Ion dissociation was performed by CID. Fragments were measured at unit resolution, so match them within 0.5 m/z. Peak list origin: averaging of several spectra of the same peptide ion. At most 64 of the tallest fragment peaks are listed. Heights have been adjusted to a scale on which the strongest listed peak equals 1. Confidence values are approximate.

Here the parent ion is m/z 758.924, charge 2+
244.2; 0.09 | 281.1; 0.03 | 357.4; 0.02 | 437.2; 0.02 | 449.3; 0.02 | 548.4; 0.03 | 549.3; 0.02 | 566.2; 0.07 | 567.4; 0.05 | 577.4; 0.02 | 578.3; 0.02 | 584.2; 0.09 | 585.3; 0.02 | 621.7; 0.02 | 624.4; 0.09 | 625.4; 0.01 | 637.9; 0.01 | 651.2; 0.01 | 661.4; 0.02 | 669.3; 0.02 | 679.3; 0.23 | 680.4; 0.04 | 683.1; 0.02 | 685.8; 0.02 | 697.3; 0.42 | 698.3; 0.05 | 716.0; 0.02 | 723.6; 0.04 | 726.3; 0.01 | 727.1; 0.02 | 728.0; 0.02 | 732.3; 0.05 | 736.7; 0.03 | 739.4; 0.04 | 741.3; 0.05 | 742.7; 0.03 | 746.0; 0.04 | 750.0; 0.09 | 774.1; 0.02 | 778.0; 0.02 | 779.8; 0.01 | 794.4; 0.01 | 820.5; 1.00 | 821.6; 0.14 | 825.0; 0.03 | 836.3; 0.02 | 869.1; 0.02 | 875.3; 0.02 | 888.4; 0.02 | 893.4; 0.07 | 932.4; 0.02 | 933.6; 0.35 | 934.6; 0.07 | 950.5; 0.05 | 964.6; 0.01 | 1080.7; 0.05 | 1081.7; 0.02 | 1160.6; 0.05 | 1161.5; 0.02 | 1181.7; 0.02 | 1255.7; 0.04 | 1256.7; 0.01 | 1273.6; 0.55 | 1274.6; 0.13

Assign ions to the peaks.
- y2, 244.2
- b4, 437.2
- b5-H2O, 566.2
- y5, 567.4
- b5, 584.2
- b5 isotope, 585.3
- y6, 624.4
- y6 isotope, 625.4
- a6, 669.3
- b6-H2O, 679.3
- b6-H2O isotope, 680.4
- b6, 697.3
- b6 isotope, 698.3
- y7, 723.6
- precursor-H2O 2+, 750.0
- b7, 794.4
- y8, 820.5
- y8 isotope, 821.6
- b8, 893.4
- y9, 933.6
- y9 isotope, 934.6
- b9, 950.5
- y10, 1080.7
- y10 isotope, 1081.7
- b11, 1160.6
- b11 isotope, 1161.5
- b12-H2O, 1255.7
- b12-H2O isotope, 1256.7
- b12, 1273.6
- b12 isotope, 1274.6

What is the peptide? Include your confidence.
GYDTFLPVGPIIPK
Estimated probability: 99%

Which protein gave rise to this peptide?
Oxaloacetate tautomerase oaa1, mitochondrial (oaa1, Q9P7L4), residues 115 to 128.